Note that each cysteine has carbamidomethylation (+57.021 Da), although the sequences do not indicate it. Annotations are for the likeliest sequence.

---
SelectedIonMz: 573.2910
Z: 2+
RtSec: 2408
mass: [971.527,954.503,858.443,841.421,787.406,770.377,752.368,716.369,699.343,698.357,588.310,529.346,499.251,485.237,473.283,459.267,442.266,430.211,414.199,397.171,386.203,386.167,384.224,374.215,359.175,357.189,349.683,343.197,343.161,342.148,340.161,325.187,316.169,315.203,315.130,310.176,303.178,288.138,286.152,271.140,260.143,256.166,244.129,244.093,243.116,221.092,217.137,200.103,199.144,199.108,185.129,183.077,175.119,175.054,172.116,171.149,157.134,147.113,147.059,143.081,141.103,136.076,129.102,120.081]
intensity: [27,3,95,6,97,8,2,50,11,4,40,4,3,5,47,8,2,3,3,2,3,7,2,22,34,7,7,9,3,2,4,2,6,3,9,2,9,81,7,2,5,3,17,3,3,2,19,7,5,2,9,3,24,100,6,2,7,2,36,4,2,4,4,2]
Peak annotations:
* 175.054 = b_1
* 787.406 = y_7
* 858.443 = y_8
* 288.138 = b_2
* 716.369 = y_6
* 473.283 = y_4
* 588.310 = y_5
* 147.059 = a_1
* 359.175 = b_3
* 971.527 = y_9
* 175.119 = y_1
* 374.215 = y_3
* 699.343 = y_6-17
* 185.129 = int(LA)
* 303.178 = y_2
* 315.130 = int(AQD)
* 770.377 = y_7-17
* 386.167 = int(AAQD)
* 157.134 = int(LA-28)
* 349.683 = y_6-18^2
* 200.103 = int(AQ)
* 357.189 = y_3-17
* 286.152 = y_2-17
* 841.421 = y_8-17
* 260.143 = a_2
* 698.357 = y_6-18
* 143.081 = int(AA)
* 244.093 = int(QD)
* 343.161 = int(QDV)
* 256.166 = int(LAA)
* 414.199 = int(AQDV)
* 954.503 = y_9-17
* 430.211 = b_4
* 384.224 = int(LAAQ)
* 271.140 = int(AAQ)
Match: (+43.01)-MLAAQDVAQR (prob. 0.99)
Chemical formula: C46H80N16O16S
Precursor error: +1.4 ppm
Explained intensity: 86%
Cleavages seen: 9 of 9
Source protein: Small ribosomal subunit protein uS11 (RPS14, P62263)
Position in protein: 75-84
Residues whose order the peaks leave open: none

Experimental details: The origin of the sample is Homo sapiens. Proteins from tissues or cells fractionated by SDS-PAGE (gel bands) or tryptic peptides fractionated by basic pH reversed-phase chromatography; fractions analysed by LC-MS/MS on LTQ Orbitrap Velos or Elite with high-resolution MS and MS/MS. The sample: clinical group: histologically normal; time: adult; material: monocytes; extract: basic reversed-phase peptide fractionation; method: basic reversed-phase fractionation, LTQ Orbitrap Elite; fraction: 18. Fragmentation technique: HCD.